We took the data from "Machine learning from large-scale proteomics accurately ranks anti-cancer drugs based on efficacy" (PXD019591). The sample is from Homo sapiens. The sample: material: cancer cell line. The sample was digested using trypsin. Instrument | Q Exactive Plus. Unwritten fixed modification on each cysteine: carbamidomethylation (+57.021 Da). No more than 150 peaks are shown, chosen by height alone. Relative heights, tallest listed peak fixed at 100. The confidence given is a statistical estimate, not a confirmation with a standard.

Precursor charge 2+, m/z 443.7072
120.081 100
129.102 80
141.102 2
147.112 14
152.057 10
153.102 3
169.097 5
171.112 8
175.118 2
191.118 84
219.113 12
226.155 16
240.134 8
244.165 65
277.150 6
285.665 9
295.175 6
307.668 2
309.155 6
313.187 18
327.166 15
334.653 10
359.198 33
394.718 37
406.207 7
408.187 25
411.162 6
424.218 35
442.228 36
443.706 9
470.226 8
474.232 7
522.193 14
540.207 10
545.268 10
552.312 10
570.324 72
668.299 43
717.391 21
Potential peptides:
1. AFKES(+79.97)PK (0.99)
Modified residues: phosphorylation on S5
Chemical formula: C37H60N9O14P
Intensity explained: 80%
Taxon: Homo sapiens
Precursor neutral mass: 885.400 Da
Residues whose order the peaks leave open: none
Fragment assignments:
147.112,y1
244.165,y2
411.162,y3
540.207,y4
668.299,y5
334.653,y5++
408.187,y6++
219.113,b2
129.102,y1-H2O
226.155,y2-H2O
313.187,y3-H3PO4
522.193,y4-H2O
570.324,y5-H3PO4
285.665,y5-H3PO4++
717.391,y6-H3PO4
359.198,y6-H3PO4++
545.268,b5-H3PO4
191.118,a2
394.718,precursor-H3PO4++
443.706,precursor++
120.081,F immonium